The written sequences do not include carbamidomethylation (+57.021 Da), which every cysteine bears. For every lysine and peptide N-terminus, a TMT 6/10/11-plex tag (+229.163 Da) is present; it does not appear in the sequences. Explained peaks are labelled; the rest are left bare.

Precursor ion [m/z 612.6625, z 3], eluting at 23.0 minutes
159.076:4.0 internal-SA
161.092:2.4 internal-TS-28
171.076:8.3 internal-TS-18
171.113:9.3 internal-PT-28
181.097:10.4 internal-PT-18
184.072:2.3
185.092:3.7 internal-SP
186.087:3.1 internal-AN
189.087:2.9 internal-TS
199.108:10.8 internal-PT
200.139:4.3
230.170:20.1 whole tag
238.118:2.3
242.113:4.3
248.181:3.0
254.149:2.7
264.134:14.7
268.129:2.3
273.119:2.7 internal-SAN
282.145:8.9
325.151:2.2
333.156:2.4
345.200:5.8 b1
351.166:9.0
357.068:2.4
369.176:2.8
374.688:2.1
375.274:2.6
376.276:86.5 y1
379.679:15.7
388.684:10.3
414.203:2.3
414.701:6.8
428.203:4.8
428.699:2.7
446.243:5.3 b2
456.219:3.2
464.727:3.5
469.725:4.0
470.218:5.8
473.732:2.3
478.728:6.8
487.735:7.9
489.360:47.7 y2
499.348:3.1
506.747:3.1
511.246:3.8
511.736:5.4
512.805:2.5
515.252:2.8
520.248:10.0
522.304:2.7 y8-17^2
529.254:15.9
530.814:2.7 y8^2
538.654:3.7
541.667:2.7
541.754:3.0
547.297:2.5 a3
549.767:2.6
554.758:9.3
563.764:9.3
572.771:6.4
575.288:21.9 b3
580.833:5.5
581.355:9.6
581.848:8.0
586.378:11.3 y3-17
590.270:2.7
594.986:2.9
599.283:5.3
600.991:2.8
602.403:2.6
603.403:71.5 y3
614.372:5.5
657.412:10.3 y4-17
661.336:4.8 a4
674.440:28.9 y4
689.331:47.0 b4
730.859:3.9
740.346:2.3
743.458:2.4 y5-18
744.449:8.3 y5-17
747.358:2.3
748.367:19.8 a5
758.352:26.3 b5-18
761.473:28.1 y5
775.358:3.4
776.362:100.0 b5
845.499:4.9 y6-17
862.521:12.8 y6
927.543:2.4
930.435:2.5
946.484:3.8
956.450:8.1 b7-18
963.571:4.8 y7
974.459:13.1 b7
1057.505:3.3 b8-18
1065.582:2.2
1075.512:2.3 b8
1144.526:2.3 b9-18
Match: DTENSPTTSANLK
How sure: 99%
Modifications: only the fixed ones
Formula: C71[13C]8H132N18[15N]2O29
Mass error: -1.2 ppm
Source protein: Breast carcinoma-amplified sequence 1 homolog (Bcas1, Q80YN3)
Protein positions: 356-368
Order taken from the database: none

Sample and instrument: Source species: Mus musculus. Experimental condition: material: brain; tmt mix: wobbler and wild type; fraction: 5. The proteins had been digested by trypsin. Data acquired on Q Exactive.